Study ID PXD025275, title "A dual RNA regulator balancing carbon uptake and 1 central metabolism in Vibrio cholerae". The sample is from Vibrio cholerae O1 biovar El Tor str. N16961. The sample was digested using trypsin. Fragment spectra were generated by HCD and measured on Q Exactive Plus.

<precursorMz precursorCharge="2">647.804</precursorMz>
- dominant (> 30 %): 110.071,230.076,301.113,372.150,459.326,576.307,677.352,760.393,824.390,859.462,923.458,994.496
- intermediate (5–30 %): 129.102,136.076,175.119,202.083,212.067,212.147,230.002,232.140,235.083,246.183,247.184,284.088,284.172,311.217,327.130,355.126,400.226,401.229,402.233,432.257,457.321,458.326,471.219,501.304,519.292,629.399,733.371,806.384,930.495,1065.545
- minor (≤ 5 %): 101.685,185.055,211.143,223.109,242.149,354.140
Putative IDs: {"DNAAVM(ox)TGSTVGR": "very strong"}
Mods: oxidation on M6; Elemental formula: C50H87N17O21S; Organism: Vibrio cholerae; Order not fixed by the main ion series: D1-N2, T10-V11
Peak labels: y1 +R = 175.119, y2 +G = 232.140, y4 +TV = 432.257, y5 +S = 519.292, y6 +G = 576.307, y7 +T = 677.352, y8 +M(ox) = 824.390, y9 +V = 923.458, y10 +A = 994.496, y11 +A = 1065.545, b2 +DN = 230.076, b3 +A = 301.113, b4 +A = 372.150, b5 +V = 471.219, y8-CH4SO = 760.393, y8-H2O = 806.384, y9-CH4SO = 859.462, y10-CH4SO = 930.495, b2-H2O = 212.067, b3-NH3 = 284.088, b4-H2O = 354.140, b4-NH3 = 355.126, a2 = 202.083, int. AAV = 242.149